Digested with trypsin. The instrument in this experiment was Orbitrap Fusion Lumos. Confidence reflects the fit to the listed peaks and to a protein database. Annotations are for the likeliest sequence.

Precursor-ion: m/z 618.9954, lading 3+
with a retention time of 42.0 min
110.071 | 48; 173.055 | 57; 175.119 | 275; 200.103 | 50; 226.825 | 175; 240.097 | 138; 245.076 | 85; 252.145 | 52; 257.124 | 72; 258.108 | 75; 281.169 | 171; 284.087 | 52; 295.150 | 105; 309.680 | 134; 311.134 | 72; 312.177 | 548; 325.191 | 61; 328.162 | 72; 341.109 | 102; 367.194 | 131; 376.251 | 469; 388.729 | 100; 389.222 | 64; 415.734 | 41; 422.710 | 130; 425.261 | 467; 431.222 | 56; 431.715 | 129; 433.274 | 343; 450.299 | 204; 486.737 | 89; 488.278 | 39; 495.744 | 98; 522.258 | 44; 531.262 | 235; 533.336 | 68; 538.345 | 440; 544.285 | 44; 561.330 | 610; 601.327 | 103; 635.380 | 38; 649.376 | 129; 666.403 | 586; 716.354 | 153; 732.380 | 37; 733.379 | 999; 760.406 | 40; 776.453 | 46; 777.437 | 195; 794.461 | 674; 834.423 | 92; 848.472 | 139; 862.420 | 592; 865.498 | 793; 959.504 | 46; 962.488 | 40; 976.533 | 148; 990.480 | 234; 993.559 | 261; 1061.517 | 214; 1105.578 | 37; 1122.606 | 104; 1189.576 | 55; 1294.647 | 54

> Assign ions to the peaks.
y1 = 175.119; y2 = 312.177; y3 = 425.261; y4 = 538.345; y5 = 666.403; y6 = 794.461; y7 = 865.498; y8 = 993.559; y9 = 1122.606; y11 = 1294.647; b1 = 376.251; b2 = 433.274; b3 = 561.330; b5 = 733.379; b6 = 862.420; b7 = 990.480; b8 = 1061.517; b9 = 1189.576; y2-NH3 = 295.150; y5-NH3 = 649.376; y5-NH3^2+ = 325.191; y6-NH3 = 777.437; y6-NH3^2+ = 389.222; y7-NH3 = 848.472; y8-NH3 = 976.533; y9-NH3 = 1105.578; b4-NH3 = 601.327; b5-NH3 = 716.354; a3 = 533.336; a6 = 834.423; a7 = 962.488; GD internal = 173.055; QA internal = 200.103; EQ-H2O internal = 240.097; DE internal = 245.076; QQ internal = 257.124; EQ internal = 258.108; QAQ internal = 328.162; immonium H = 110.071

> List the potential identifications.
[TMTpro]-AGQGDEQAQQLIHR
Certainty: 0.99
Competing matches: none found